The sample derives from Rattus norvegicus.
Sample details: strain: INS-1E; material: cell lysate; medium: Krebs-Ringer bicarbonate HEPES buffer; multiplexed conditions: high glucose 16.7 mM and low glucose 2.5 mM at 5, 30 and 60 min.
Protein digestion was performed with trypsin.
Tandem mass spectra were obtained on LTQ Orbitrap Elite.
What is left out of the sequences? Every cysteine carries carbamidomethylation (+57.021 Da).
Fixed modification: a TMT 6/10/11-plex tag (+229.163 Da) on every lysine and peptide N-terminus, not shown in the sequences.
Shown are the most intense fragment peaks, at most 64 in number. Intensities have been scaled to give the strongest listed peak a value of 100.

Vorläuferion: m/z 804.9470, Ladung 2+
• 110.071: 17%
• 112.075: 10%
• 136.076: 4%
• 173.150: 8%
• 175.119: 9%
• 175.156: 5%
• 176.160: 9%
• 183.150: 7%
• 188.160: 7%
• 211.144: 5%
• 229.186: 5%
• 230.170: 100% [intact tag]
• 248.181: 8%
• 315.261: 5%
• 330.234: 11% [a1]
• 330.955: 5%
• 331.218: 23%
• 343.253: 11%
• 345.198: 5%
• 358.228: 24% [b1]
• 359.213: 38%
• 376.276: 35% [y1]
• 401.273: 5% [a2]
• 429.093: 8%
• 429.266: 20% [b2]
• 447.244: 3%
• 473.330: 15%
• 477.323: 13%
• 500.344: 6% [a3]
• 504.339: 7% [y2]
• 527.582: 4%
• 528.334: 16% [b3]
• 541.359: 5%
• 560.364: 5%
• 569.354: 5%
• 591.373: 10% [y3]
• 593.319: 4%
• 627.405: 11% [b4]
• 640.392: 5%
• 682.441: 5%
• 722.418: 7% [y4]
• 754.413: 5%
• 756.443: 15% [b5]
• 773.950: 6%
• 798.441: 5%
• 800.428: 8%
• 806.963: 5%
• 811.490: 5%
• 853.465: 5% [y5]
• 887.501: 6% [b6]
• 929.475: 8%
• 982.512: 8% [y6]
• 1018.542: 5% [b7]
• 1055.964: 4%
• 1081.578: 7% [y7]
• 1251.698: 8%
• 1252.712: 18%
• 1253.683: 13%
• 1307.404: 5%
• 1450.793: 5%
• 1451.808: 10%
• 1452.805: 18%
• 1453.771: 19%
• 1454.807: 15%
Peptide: QAVVEMMSQK, probability 99%
Modifications: only the fixed ones
Formula: C63[13C]8H123N15[15N]2O20S2
Precursor error: +0.8 ppm
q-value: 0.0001
Source protein: Prefoldin subunit 5 (Pfdn5, B5DFN4)
Species: Rattus norvegicus
Order not fixed by the main ion series: none